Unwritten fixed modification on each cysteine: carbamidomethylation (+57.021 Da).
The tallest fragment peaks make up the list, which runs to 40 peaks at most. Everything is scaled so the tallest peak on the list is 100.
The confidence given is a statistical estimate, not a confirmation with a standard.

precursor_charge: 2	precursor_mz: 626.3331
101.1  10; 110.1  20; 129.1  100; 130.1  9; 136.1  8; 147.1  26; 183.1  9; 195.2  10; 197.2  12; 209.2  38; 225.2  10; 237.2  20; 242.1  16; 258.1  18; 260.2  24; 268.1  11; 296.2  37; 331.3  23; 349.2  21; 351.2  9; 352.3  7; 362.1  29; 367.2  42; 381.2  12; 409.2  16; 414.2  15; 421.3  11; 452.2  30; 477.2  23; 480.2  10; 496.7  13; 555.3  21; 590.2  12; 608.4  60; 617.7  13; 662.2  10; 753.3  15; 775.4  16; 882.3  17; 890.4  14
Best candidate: KLQEYIDSQK - very strong
Calculated mass: 1250.6507 Da | Precursor error: +0.8 ppm | Bonds covered: 7 of 9 | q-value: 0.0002 | Measured neutral mass: 1250.652 Da | Order not shown by the fragments: K1-L2, S8-Q9
Ion assignments: 129.1 -> y1-H2O, 362.1 -> y3, 147.1 -> y1, 477.2 -> y4, 258.1 -> y2-NH3, 882.3 -> y7, 775.4 -> b6, 242.1 -> b2, 753.3 -> y6, 890.4 -> b7, 590.2 -> y5, 101.1 -> a1, 662.2 -> b5, 225.2 -> b2-NH3, 136.1 -> imm. Y

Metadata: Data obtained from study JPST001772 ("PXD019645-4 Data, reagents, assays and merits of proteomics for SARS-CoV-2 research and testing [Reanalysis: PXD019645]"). Digest: trypsin. Instrument | Orbitrap Fusion Lumos. Fragment masses are of low resolution, good to about 0.5 m/z.